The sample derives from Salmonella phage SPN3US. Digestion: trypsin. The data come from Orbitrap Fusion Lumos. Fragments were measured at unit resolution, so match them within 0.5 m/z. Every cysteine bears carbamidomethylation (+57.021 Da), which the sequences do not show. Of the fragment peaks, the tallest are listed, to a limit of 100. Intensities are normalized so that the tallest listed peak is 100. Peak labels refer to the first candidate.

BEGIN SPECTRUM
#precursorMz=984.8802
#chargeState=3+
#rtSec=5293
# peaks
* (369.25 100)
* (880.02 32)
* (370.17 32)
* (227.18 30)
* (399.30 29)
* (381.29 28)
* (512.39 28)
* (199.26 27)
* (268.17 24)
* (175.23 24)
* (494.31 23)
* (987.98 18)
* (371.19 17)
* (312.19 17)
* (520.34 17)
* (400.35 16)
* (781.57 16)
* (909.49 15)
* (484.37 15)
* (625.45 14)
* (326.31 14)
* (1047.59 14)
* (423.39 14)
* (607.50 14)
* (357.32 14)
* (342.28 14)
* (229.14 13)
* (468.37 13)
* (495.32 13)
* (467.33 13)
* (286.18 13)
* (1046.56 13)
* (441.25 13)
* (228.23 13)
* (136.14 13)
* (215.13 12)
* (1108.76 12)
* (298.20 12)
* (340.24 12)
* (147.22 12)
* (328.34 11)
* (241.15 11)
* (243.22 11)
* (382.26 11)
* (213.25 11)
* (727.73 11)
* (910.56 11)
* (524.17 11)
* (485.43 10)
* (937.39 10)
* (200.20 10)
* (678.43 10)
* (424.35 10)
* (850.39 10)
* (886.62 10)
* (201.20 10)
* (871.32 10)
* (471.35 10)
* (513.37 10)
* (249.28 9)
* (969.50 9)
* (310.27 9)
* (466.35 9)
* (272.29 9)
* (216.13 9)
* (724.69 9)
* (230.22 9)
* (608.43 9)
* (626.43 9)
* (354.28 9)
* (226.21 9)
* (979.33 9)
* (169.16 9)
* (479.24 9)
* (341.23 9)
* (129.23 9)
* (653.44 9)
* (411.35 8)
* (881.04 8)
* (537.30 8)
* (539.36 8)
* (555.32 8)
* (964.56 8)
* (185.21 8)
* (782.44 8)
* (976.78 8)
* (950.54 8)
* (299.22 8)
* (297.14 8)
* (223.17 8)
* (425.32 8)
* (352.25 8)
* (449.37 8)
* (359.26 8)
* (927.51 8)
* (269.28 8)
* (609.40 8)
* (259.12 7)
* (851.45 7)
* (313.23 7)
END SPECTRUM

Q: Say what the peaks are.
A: 175.23: y(1), 199.26: a(2), 227.18: b(2), 272.29: y(2), 298.20: b(3), 352.25: y(3)-NH3, 369.25: y(3), 370.17: y(3) isotope, 381.29: b(4)-H2O, 399.30: b(4), 468.37: y(4), 484.37: a(5), 494.31: b(5)-H2O, 512.39: b(5), 513.37: b(5) isotope, 539.36: y(5), 625.45: b(6), 653.44: y(6), 781.57: y(14)²⁺ or y(7), 909.49: y(8), 910.56: y(8) isotope, 927.51: y(17)-H2O²⁺, 1046.56: y(9)

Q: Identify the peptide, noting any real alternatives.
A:
1) LLATLLLNQTNPVDLSSLHQQNAVPPR	0.99

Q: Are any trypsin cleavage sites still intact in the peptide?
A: Missed cleavages: none.

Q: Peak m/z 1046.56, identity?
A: For m/z 1046.56, the assignment is y(9): the last 9 residues (HQQNAVPPR), charge 1+.